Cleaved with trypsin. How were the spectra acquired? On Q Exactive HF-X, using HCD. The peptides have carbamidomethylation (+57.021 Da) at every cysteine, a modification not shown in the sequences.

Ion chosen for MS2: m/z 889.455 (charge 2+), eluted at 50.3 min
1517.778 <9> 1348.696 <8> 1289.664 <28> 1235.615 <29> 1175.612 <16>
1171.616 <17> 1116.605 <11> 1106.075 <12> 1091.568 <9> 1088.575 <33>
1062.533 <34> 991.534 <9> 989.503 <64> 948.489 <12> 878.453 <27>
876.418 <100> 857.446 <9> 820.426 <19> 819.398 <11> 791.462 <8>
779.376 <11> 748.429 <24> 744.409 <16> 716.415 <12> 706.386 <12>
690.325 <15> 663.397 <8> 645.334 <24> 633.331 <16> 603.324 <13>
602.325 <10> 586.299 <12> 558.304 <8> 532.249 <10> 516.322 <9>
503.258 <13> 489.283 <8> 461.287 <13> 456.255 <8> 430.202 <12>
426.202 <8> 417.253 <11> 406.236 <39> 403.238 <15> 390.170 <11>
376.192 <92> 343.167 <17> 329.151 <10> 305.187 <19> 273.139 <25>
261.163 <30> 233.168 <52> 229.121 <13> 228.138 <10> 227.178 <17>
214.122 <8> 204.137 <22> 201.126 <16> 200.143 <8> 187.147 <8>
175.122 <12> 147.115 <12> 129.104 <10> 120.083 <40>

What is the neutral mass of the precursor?
Applying (m/z − 1.00728) × 2 yields 1776.895 Da.

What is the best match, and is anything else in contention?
{"VNDTLM[Oxidation]VIGADTDIER": 0.90}

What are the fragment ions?
175.122 (y1), 214.122 (b2), 329.151 (b3), 417.253 (y3), 430.202 (b4), 633.331 (y5), 690.325 (b6), 819.398 (y7), 857.446 (precursor-CH4SO++), 876.418 (y8), 989.503 (y9), 1088.575 (y10), 1171.616 (y11-CH4SO), 1235.615 (y11), 1348.696 (y12)

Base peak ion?
What appears at m/z 876.418 is y8, namely the last 8 residues (GADTDIER), charge 1+.

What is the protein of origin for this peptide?
Potassium uptake protein (ktrC, A0A1D2LBG0, Brochothrix thermosphacta), residues 204 to 219.

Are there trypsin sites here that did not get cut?
It has none.